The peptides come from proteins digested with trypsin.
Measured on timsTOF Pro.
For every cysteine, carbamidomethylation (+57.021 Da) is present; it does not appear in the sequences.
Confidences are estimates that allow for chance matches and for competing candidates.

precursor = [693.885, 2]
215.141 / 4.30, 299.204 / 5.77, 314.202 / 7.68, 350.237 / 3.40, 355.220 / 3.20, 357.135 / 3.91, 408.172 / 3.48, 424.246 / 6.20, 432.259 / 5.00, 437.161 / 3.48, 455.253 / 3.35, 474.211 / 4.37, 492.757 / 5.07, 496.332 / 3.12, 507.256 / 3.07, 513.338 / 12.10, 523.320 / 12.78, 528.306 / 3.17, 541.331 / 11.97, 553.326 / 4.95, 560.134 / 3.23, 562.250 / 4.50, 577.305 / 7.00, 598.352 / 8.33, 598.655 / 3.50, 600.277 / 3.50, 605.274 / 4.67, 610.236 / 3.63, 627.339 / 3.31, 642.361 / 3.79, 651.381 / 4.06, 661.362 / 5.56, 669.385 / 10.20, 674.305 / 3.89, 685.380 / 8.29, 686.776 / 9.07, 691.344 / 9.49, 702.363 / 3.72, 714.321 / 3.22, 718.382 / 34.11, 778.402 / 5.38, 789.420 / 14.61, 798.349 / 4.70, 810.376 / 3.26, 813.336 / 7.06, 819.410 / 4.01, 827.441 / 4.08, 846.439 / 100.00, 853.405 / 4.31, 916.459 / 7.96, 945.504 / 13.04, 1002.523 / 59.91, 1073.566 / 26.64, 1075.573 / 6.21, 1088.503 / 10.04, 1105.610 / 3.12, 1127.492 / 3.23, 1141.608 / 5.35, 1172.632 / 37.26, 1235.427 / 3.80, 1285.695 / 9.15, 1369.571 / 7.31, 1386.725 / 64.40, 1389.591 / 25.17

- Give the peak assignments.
  b2: 215.141
b3: 314.202
b5-H2O: 424.246
y4: 432.259
y12-H2O++: 492.757
a6: 513.338
b6-H2O: 523.320
b6: 541.331
b7: 598.352
b8-H2O: 651.381
y7: 661.362
b8: 669.385
prec-NH3++: 685.380
y8: 718.382
y9: 789.420
y10: 846.439
y11: 945.504
y12: 1002.523
y13: 1073.566
b14: 1141.608
y14: 1172.632
y15: 1285.695

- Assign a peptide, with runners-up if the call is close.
  * TIVAGVGAGTGASVAR: very strong

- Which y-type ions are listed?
  y4, y7, y8, y9, y10, y11, y12, y13, y14 and y15.

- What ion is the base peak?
  The peak at m/z 846.439 is assigned to y10, which represents the last 10 residues (GAGTGASVAR), charge 1+.

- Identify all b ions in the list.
  b2, b3, b6, b7, b8 and b14.

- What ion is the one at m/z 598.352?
  m/z 598.352 is due to b7, that is, the first 7 residues (TIVAGVG), charge 1+.